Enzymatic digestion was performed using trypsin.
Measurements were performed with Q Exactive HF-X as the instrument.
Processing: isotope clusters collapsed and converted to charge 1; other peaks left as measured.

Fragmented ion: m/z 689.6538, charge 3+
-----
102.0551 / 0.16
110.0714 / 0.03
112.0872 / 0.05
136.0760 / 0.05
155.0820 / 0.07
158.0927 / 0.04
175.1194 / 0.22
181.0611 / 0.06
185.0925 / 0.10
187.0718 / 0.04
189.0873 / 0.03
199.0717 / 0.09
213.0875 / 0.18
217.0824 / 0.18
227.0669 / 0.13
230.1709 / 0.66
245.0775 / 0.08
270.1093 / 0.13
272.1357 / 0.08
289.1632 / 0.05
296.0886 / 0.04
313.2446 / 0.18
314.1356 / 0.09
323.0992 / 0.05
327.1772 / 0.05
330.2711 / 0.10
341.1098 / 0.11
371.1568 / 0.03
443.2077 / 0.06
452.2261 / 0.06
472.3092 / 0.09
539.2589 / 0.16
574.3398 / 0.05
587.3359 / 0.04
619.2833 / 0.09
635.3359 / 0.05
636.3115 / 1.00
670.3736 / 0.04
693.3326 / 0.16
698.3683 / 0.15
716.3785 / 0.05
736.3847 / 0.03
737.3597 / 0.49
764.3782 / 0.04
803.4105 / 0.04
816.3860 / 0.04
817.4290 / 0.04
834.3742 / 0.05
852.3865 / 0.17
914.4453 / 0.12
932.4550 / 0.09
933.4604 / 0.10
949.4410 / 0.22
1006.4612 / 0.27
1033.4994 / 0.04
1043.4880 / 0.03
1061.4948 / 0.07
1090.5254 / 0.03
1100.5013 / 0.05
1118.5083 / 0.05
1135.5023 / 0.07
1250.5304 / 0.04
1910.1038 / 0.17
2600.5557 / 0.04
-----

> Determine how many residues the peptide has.
The peptide is 16 residues long.

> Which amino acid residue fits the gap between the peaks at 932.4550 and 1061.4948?
The step is 129.0398; glutamate (E) has residue mass 129.0426 and matches it.

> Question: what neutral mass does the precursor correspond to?
The neutral mass is 2065.940 Da, from (m/z − 1.00728) × 3.

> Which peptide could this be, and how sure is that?
1. EDNK[+229.1629]TDEGPDTPSYNR	99%

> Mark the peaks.
102.06 (a1), 112.09 (Imm-R-NH3), 136.08 (Imm-Y), 155.08 (int GP), 158.09 (y1-NH3), 175.12 (y1), 185.09 (int PS), 187.07 (int EG), 213.09 (int PD), 217.08 (a2), 227.07 (b2-H2O), 230.17 (cleaved tag), 245.08 (b2), 270.11 (int GPD), 272.14 (y2-NH3), 289.16 (y2), 314.14 (int PDT), 341.11 (b3-H2O), 371.16 (int GPDT), 452.23 (y3), 472.31 (int NK[+229.1629]), 539.26 (y4), 574.34 (int K[+229.1629]TD), 587.34 (int DNK[+229.1629]), 619.28 (y5-NH3), 636.31 (y5), 698.37 (b4-H2O), 716.38 (b4), 737.36 (y6), 817.43 (b5), 834.37 (y7-H2O), 852.39 (y7), 914.45 (b6-H2O), 932.46 (b6), 933.46 (b6 iso1), 949.44 (y8), 1006.46 (y9), 1033.50 (a7), 1043.49 (b7-H2O), 1061.49 (b7), 1100.50 (b8-H2O), 1135.50 (y10), 1250.53 (y11)